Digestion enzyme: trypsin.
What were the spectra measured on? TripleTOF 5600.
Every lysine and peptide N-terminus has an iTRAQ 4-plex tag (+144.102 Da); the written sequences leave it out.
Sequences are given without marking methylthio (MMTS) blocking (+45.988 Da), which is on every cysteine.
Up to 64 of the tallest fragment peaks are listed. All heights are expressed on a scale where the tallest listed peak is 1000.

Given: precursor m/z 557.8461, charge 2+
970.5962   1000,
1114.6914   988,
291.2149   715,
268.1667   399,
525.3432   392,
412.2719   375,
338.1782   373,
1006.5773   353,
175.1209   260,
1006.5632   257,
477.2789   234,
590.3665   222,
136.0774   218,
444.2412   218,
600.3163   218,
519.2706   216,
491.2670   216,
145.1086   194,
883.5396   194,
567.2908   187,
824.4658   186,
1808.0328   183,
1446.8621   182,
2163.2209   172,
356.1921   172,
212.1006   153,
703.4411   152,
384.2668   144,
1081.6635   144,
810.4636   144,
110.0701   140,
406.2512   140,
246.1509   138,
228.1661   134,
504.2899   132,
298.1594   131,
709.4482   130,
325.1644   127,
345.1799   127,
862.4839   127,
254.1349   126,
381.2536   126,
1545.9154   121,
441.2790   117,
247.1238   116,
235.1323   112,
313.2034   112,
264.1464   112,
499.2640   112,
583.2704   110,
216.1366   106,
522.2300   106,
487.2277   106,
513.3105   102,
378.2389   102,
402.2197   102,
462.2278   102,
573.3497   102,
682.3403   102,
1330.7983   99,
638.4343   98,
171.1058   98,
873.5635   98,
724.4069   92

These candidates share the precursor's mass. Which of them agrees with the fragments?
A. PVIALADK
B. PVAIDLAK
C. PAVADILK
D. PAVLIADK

PAVLIADK, listed as D. How many b and y ions does each candidate match? 6 for A, 6 for B, 5 for C and 9 for D.

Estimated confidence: probable
Peak labels: 145.1086 [whole tag] | 291.2149 [y(1)+] | 313.2034 [b(2)+] | 384.2668 [a(3)+] | 412.2719 [b(3)+] | 477.2789 [y(3)+] | 525.3432 [b(4)+] | 590.3665 [y(4)+] | 638.4343 [b(5)+] | 703.4411 [y(5)+] | 873.5635 [y(7)+]